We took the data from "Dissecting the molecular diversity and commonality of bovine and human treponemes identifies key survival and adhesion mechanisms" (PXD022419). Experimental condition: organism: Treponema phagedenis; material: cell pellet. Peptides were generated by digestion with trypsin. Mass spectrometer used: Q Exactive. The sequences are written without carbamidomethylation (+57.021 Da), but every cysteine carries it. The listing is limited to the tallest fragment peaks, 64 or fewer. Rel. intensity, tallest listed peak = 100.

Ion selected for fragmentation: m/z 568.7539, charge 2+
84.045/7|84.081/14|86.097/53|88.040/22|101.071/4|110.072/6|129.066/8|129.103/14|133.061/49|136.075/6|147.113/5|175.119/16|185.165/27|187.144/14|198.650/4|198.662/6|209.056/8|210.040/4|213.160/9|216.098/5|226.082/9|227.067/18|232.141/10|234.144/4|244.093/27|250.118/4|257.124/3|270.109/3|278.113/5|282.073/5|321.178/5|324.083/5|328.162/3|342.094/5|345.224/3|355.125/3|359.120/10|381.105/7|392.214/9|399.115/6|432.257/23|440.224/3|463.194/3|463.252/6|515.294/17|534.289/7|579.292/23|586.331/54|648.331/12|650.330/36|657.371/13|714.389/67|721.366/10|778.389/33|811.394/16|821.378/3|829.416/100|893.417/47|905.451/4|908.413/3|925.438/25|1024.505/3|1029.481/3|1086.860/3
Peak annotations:
175.119 → y1 +R
232.141 → y2 +G
345.224 → y3 +L
432.257 → y4 +S
579.292 → y5 +M(+15.99)
650.330 → y6 +A
721.366 → y7 +A
778.389 → y8 +G
893.417 → y9 +D
244.093 → b2 +DQ
359.120 → b3 +D
515.294 → y5-CH4SO
586.331 → y6-CH4SO
657.371 → y7-CH4SO
714.389 → y8-CH4SO
829.416 → y9-CH4SO
226.082 → b2-H2O
227.067 → b2-NH3
342.094 → b3-NH3
399.115 → b4-NH3
88.040 → a1
216.098 → a2
84.045 → immonium Q-NH3
86.097 → immonium L/I
101.071 → immonium Q
Peptide candidates: {"DQDGAAM(+15.99)SLGR": 0.99}
Formula: C43H73N15O19S | Calculated mass: 1135.4928 Da | Precursor mass error: +0.4 ppm | Share of listed intensity explained: 66% | Precursor neutral mass: 1135.493 Da